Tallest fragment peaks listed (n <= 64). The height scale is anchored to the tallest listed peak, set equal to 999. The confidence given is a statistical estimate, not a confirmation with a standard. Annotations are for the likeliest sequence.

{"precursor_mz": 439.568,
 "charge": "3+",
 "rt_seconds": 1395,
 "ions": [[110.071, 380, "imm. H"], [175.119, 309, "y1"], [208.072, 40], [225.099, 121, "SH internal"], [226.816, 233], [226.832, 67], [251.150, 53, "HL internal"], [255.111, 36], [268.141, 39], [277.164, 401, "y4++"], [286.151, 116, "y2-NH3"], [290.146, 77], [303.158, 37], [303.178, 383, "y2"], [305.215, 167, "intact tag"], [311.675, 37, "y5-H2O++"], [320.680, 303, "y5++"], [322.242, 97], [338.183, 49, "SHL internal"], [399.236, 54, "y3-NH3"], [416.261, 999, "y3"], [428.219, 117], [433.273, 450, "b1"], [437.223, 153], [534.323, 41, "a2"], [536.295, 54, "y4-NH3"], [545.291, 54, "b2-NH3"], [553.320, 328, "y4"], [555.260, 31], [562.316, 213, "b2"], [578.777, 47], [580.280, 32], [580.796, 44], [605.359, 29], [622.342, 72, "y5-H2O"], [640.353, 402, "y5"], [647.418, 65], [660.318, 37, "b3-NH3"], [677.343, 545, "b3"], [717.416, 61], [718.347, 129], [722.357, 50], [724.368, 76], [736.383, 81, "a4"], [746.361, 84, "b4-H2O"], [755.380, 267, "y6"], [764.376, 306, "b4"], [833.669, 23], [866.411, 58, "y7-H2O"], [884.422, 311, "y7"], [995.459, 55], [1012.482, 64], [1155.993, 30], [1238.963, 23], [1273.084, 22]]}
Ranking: {"(tmtpro)-QEDSHLQR": 0.99}
Modifications: a TMTpro tag on the N-terminus
Calculated monoisotopic mass: 1315.6805 Da
Order taken from the database: none

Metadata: Proteolysis was carried out with trypsin. The instrument in this experiment was Orbitrap Fusion Lumos.